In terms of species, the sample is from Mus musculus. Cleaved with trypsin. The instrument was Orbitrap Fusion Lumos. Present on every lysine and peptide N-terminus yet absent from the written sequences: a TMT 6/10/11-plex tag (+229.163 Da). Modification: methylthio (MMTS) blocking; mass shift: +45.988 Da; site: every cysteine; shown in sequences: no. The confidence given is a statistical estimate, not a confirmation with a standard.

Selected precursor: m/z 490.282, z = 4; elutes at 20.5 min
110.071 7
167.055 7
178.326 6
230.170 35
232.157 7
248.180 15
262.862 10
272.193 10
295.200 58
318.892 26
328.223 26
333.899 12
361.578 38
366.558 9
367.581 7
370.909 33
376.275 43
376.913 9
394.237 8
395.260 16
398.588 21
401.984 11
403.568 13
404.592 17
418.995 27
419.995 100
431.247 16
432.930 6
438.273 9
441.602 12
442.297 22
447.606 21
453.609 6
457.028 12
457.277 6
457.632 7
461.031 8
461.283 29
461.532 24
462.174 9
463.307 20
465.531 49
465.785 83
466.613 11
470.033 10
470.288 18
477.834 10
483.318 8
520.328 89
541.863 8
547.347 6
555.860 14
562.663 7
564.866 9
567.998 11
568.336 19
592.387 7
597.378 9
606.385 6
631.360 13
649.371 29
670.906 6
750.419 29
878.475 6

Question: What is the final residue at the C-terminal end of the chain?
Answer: Lysine (K).

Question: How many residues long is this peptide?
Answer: Number of residues: 11.

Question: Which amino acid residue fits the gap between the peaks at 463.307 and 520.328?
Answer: Difference 57.021, in line with glycine (G) (residue mass 57.021).

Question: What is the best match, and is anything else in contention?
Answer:
#1 RKAS(ph)VQTEGSK, 0.99

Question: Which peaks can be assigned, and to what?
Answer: 520.328 [y3]; 465.785 [precursor-H3PO4⁴⁺]; 376.275 [y1]; 230.170 [whole tag]; 750.419 [y5]; 649.371 [y4]; 442.297 [b4-H3PO4²⁺]; 463.307 [y2]; 555.860 [b6-H3PO4²⁺]; 403.568 [b6³⁺]; 631.360 [y4-H2O]; 272.193 [b3³⁺]; 232.157 [y2²⁺]; 606.385 [b7-H3PO4²⁺]; 670.906 [b8-H3PO4²⁺]; 878.475 [y6]

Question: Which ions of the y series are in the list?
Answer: y1, y2, y3, y4, y5 and y6.